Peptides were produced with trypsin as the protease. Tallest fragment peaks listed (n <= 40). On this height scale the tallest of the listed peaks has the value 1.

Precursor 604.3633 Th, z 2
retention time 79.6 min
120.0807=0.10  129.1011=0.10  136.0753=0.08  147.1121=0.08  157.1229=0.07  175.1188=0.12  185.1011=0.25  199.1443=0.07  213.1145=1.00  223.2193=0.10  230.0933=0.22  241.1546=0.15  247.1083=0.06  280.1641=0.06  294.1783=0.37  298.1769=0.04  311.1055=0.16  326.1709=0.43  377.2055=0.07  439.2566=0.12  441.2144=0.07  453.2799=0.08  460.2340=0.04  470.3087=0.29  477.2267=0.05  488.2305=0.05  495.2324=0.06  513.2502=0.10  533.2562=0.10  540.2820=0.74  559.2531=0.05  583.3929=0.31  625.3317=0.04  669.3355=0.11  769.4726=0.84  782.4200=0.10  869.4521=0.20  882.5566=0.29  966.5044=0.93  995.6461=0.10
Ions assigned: 175.1188 [y1] | 298.1769 [a3] | 326.1709 [b3] | 439.2566 [b4] | 453.2799 [y4-NH3] | 470.3087 [y4] | 583.3929 [y5] | 625.3317 [b5] | 769.4726 [y6] | 882.5566 [y7] | 995.6461 [y8]
Proposed peptide: [+26.0157]-ADLLWIPVVR, fairly high
Calculated mass: 1206.7125 Da; Precursor mass error: -0.4 ppm; Share of listed intensity explained: 33%; Bond coverage: 6 of 9; Precursor neutral mass: 1206.712 Da